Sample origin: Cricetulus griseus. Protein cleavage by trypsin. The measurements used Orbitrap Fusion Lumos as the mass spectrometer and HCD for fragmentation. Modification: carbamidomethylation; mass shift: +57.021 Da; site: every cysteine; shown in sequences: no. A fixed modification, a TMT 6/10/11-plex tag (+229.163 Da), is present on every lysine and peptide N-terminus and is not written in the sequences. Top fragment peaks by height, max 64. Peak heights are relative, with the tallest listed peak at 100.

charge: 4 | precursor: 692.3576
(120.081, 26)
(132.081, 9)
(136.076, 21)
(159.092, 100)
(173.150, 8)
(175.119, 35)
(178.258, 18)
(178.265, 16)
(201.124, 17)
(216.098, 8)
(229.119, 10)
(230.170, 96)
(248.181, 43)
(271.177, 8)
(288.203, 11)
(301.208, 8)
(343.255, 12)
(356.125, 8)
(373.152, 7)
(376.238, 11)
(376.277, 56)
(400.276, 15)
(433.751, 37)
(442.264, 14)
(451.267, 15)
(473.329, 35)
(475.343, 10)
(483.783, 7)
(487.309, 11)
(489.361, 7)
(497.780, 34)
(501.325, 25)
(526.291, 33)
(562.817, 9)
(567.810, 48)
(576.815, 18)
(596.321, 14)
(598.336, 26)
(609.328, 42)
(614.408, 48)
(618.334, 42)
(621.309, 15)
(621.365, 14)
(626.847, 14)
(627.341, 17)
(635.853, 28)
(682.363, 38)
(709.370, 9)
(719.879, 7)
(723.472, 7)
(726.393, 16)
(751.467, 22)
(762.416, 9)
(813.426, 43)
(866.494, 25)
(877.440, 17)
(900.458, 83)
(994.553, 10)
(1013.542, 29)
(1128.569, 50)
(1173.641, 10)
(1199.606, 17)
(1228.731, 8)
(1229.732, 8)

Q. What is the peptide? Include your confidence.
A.
1. AVTLHDQGTTQWADLSSQFYLR | very high

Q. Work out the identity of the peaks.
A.
ion	m/z
Imm-F	120.081
Imm-Y	136.076
Imm-W	159.092
y1	175.119
internal-VT	201.124
internal-SQ	216.098
internal-DL	229.119
tag ion	230.170
y2-NH3	271.177
y2	288.203
b1	301.208
internal-WAD	373.152
b5^2+	376.238
b2	400.276
b6^2+	433.751
y3	451.267
a3	473.329
b7^2+	497.780
b3	501.325
b8^2+	526.291
b9-H2O^2+	567.810
b9^2+	576.815
y4	598.336
b4	614.408
b10-H2O^2+	618.334
b10^2+	627.341
b11-H2O^2+	682.363
y5-NH3	709.370
a5	723.472
y5	726.393
b5	751.467
y6	813.426
b6	866.494
b14^2+	877.440
y7	900.458
b7	994.553
y8	1013.542
y9	1128.569
y10	1199.606

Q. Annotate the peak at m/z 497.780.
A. The peak at m/z 497.780 is assigned to b7^2+, which represents the first 7 residues (AVTLHDQ), charge 2+.

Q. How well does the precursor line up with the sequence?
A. theoretical_mz=692.3567; error=+1.3 ppm.

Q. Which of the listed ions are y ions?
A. y1, y2, y3, y4, y5, y6, y7, y8, y9 and y10.